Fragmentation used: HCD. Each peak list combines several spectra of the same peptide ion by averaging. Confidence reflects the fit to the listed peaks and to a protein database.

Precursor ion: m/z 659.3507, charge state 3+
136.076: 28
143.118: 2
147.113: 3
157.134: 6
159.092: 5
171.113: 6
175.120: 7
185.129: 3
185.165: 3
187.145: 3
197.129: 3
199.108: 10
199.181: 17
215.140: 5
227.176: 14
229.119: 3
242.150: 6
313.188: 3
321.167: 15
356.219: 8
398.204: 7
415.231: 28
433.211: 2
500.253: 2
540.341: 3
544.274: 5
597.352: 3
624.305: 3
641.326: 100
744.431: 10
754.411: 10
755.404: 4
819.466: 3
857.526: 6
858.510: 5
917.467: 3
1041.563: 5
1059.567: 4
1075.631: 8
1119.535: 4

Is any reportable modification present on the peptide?
Yes - methylation on E16.

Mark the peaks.
- y(1) +R, 175.120
- y(3) +PE[+14.0157], 415.231
- y(4) +E, 544.274
- y(5) +P, 641.326
- y(5)^2, 321.167
- y(6) +I, 754.411
- y(7) +Y, 917.467
- y(9) +DS, 1119.535
- b(2) +IL, 227.176
- b(3) +E, 356.219
- b(5) +LA, 540.341
- b(7) +GF, 744.431
- b(10) +LDS, 1059.567
- y(3)-NH3, 398.204
- y(5)-NH3, 624.305
- b(10)-H2O, 1041.563
- a(2), 199.181
- LA-CO internal, 157.134
- LA internal, 185.129
- LD internal, 229.119
- LAG internal, 242.150
- GFLD internal, 433.211
- imm Y, 136.076
- y(6) iso1, 755.404

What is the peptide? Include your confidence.
ILELAGFLDSYIPEPE[+14.0157]R (very strong)

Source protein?
Elongation factor Tu 2 (tufB, P0CE48), residues 189 to 205 (shared; other genes: 1).

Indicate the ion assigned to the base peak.
The signal at m/z 641.326 corresponds to y(5), namely the last 5 residues (PEPER), charge 1+.

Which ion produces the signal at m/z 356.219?
You are looking at b(3) at m/z 356.219, which corresponds to the first 3 residues (ILE), charge 1+.

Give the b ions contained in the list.
b2, b3, b5, b7 and b10.